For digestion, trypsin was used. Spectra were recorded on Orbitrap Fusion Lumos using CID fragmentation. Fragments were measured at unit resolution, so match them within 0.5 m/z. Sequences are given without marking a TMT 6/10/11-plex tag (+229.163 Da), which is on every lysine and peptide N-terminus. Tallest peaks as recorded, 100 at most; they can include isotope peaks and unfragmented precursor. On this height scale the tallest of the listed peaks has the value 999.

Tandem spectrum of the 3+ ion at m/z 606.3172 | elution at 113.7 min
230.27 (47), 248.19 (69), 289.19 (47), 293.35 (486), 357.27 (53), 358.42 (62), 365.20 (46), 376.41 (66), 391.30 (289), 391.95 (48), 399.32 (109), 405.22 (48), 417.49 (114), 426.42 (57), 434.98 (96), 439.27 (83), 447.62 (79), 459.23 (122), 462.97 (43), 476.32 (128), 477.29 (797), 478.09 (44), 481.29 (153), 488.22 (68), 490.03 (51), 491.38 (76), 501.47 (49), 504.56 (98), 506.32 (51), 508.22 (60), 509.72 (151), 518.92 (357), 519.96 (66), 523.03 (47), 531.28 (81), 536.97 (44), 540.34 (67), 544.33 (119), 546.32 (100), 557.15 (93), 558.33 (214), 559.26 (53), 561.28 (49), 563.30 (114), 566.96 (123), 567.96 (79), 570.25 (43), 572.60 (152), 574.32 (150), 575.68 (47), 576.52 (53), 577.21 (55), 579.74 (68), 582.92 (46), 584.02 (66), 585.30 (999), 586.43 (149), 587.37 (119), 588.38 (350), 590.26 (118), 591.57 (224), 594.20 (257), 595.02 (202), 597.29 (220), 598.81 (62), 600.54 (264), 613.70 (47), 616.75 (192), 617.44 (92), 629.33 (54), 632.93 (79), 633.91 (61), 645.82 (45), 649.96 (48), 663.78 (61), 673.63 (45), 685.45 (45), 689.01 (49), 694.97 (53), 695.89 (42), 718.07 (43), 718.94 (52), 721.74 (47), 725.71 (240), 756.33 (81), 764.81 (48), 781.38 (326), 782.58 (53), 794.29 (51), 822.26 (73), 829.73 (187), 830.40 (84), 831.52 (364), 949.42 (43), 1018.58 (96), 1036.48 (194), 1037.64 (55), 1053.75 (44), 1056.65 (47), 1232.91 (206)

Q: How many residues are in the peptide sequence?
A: 15 residues long.

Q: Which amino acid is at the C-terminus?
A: R, arginine.

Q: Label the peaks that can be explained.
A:
289.19	y(2)
293.35	y(5)++
391.30	y(7)++
434.98	y(8)++
488.22	y(4)
509.72	b(8)-H2O++
518.92	b(8)++
544.33	a(4)
558.33	b(9)-H2O++
585.30	y(5)
586.43	y(5) iso1
600.54	p-H2O+++
616.75	b(10)++
781.38	y(7)
949.42	b(7)
1036.48	b(8)
1037.64	b(8) iso1

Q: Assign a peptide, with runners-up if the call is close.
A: TGIAFDDSPVPAQNR
Confidence: 99%